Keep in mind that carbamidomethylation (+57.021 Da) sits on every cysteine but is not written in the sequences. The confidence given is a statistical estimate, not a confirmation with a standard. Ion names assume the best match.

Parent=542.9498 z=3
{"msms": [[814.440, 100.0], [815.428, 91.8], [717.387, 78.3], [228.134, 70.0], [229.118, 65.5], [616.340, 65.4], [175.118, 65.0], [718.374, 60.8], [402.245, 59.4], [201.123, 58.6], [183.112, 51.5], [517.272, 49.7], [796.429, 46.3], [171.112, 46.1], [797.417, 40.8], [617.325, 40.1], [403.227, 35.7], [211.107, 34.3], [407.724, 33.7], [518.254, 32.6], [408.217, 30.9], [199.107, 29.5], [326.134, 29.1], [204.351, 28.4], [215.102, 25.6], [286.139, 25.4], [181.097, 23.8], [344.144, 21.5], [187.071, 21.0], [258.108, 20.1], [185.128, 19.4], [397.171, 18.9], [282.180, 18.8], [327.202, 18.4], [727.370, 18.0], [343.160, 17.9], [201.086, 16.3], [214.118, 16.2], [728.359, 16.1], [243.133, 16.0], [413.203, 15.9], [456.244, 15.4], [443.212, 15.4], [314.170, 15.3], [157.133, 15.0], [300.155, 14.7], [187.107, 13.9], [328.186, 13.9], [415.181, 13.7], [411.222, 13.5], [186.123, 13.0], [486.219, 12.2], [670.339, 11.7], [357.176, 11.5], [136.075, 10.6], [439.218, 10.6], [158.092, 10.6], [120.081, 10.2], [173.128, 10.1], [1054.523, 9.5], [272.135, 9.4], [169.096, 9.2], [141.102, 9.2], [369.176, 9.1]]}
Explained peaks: y7 (814.440), y6 (717.387), b2 (228.134), y5 (616.340), y1 (175.118), y3 (402.245), y4 (517.272), y7-H2O (796.429), y7-NH3 (797.417), b2-NH3 (211.107), y7^2 (407.724), EVD-H2O internal (326.134), VDA internal (286.139), EVD internal (344.144), DAA internal (258.108), b3 (327.202), NVE internal (343.160), PTVD internal (413.203), b4 (456.244), VEVD internal (443.212), VEV internal (328.186), EVDA internal (415.181), b6 (670.339), VDAA internal (357.176), b4-NH3 (439.218), y1-NH3 (158.092), y10-NH3 (1054.523), y2-NH3 (272.135)
Match: LNVEVDAAPTVDLNR picked at isotope +1 [0.50] or other [0.50]

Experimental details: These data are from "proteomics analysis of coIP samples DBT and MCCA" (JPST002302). The specimen is from Mus musculus. Sample details: treatment: anti-MCCA antibody pull-down. Peptides were generated by digestion with trypsin. MS instrument: Q Exactive | fragmentation: HCD.